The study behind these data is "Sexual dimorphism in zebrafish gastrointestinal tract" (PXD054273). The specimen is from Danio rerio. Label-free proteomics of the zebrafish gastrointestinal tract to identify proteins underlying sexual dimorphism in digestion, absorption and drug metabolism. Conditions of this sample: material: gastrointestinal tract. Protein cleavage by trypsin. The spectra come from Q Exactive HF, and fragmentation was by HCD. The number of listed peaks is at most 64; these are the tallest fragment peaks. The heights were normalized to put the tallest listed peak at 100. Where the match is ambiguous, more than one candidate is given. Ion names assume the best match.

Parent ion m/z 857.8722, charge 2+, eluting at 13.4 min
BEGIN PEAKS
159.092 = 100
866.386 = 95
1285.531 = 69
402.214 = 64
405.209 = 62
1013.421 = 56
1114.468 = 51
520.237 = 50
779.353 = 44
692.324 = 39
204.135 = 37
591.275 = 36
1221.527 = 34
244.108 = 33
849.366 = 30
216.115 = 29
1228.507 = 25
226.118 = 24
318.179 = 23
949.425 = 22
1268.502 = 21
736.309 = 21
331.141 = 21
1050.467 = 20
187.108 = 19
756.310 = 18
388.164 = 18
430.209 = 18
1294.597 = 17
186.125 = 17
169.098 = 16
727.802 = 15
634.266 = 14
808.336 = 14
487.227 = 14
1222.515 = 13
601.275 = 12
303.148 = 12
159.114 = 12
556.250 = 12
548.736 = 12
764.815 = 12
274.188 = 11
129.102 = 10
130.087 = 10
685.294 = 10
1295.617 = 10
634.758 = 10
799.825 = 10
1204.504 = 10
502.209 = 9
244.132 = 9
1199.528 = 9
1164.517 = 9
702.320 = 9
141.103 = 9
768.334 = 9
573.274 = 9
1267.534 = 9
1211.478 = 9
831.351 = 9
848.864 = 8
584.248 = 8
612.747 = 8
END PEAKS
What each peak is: no assignments
Sequences that fit: unidentified